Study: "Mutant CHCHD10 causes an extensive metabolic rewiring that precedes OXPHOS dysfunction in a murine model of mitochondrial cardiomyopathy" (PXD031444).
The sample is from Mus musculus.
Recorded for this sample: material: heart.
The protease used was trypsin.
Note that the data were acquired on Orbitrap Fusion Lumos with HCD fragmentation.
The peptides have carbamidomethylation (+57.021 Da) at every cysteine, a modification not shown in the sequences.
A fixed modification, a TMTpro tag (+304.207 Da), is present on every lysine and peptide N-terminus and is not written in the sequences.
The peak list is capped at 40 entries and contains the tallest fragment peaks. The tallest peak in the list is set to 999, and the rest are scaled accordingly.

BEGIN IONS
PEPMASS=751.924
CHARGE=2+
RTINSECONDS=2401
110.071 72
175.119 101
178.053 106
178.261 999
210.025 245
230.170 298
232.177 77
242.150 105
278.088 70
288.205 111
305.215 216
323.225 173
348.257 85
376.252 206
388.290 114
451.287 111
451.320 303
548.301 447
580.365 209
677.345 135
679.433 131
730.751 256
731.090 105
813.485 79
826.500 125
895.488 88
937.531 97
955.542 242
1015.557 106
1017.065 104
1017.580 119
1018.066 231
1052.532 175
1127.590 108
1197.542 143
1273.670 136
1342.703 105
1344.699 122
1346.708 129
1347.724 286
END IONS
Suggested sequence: AGDEFVEK - 99%
Modified residues: only the fixed ones
Formula: C55[13C]14H109N11[15N]4O21
Explained intensity: 35%
From protein: Hydroxyacyl-coenzyme A dehydrogenase, mitochondrial (Hadh, Q61425)
Protein positions: 88-95
Taxon: Mus musculus
Residues whose order the peaks leave open: G2-D3
Fragment ions:
- 305.215: whole tag
- 348.257: a1
- 376.252: b1
- 451.320: y1
- 548.301: b3
- 580.365: y2
- 677.345: b4
- 679.433: y3
- 826.500: y4
- 937.531: y5-H2O
- 955.542: y5
- 1052.532: b7
- 1127.590: y7